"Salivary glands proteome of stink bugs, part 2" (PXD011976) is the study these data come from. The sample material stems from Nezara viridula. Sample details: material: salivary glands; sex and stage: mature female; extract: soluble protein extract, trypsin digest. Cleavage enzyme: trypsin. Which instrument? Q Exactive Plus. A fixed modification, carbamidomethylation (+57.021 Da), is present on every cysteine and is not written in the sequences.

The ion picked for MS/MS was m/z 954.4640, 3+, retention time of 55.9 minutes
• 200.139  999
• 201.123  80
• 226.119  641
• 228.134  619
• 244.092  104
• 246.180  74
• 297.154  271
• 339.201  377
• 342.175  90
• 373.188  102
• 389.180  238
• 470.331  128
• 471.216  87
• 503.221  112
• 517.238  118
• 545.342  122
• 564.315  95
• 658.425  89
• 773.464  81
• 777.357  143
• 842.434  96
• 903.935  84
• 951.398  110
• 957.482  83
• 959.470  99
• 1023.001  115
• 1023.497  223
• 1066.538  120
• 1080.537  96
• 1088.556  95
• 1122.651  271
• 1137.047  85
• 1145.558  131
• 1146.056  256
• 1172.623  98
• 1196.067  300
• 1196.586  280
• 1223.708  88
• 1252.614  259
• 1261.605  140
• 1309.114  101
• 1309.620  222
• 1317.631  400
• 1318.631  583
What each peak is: 246.180: y2, 545.342: y4, 658.425: y5, 773.464: y6, 1172.623: y10, 1145.558: y19 2+, 1196.067: y20 2+, 1317.631: y22 2+, 228.134: b2, 342.175: b3, 471.216: b4, 1023.001: y17-NH3 2+, 1137.047: y19-NH3 2+, 1309.114: y22-NH3 2+, 200.139: a2, 1023.497: y17-NH3 2+ iso1, 1146.056: y19 2+ iso1, 1309.620: y22-NH3 2+ iso1
Peptide matches:
1. NLNETDLQQAFDHYGNVEDIWIVK: strong, 90%
Chemical formula: C128H189N33O42
Theoretical neutral mass: 2860.3668 Da
Cleavages seen: 9 of 23
Source protein: RRM domain-containing protein (NEZAVI_LOCUS5949, A0A9P0H5C6)
Position in protein: 20-43
Organism: Nezara viridula
Observed mass: 2860.370 Da